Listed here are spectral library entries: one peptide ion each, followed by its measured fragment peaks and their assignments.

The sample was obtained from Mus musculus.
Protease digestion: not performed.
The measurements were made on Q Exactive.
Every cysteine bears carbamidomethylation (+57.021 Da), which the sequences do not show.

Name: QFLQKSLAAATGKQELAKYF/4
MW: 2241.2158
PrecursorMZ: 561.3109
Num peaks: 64
101.071 14 a1
102.055 4 E immonium
110.071 4
115.087 8 AA-28 internal
120.080 46 F immonium
129.102 100
133.043 11
136.075 33 Y immonium
143.081 10 AA internal
148.060 3
159.091 10
162.021 7
166.086 12 y1
173.128 10 SL-28 internal
179.048 38
200.138 14 AK internal
201.123 3 SL internal
221.127 3
230.128 4
231.113 15
240.134 6
242.149 7 LQ internal
248.138 9 a2
258.124 5 b2-18
266.080 12
276.134 4 b2
329.148 25 y2
371.239 11
372.193 3 b3-17
453.775 6
457.244 11 y3
471.285 4
499.264 15 b4-18
516.296 4
528.280 4 y4
557.306 5
581.317 4
592.820 3 y10^2
593.319 9
610.321 3
613.329 3
619.336 4 y11-18^2
627.354 5 b5-18
628.342 18 y11^2
629.331 4
641.366 3 y5
679.359 4
696.378 6
697.363 15
699.372 12 y13^2
714.390 11 b6-18
715.374 14 b6-17
728.391 5 b14-17^2
743.340 4
770.400 3 y6
771.420 4
799.424 9 y15^2
799.486 12
828.458 9 b7-17
870.459 4
1111.608 5
1326.705 25 y12
1438.501 3
2224.195 46
Confidence: high, 99%